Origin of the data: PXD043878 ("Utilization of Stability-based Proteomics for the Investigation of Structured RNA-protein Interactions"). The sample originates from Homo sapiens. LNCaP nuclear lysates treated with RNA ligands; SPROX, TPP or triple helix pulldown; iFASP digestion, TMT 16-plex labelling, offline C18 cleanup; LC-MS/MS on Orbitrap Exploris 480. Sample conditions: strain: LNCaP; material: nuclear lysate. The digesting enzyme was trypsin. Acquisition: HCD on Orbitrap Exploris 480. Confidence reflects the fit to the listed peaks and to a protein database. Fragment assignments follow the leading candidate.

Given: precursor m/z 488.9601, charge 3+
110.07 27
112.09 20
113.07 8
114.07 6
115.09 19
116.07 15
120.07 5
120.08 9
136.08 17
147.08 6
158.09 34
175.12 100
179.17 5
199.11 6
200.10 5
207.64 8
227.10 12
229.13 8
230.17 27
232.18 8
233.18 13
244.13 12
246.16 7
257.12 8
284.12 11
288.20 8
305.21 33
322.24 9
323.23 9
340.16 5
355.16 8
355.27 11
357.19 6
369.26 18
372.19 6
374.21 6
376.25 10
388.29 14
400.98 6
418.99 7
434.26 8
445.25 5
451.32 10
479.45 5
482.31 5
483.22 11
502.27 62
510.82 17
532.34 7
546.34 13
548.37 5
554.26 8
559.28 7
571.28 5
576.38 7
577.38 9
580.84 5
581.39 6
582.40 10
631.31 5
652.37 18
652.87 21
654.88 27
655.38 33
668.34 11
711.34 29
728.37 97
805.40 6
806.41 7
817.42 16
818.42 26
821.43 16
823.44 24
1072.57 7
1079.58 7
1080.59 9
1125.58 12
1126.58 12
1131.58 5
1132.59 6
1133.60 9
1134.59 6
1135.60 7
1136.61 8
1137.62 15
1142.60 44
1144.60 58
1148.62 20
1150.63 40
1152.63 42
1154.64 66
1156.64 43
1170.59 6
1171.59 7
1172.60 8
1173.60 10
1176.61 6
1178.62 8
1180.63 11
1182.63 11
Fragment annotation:
* 175.12 = y_1
* 246.16 = y_2
* 374.21 = y_3
* 445.25 = y_4
* 502.27 = y_5
* 631.31 = y_6
* 728.37 = y_7
* 369.26 = b_1²⁺
* 482.31 = b_3²⁺
* 510.82 = b_4²⁺
* 546.34 = b_5²⁺
* 158.09 = y_1-NH3
* 229.13 = y_2-NH3
* 357.19 = y_3-NH3
* 711.34 = y_7-NH3
* 257.12 = internal GAQ
* 284.12 = internal PEG
* 355.16 = internal PEGA
* 483.22 = internal PEGAQ
* 554.26 = internal PEGAQA
* 112.09 = imm(R-NH3)
* 305.21 = cleaved tag
First choice: (tmtpro)-K(tmtpro)PEGAQAR (confidence 0.99)
Modifications: a TMTpro tag on the N-terminus and a TMTpro tag on K1
Error: -8.2 ppm
Matched intensity: 32%
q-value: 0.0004
Organism: Homo sapiens
Measured neutral mass: 1463.858 Da
Residues whose order the peaks leave open: none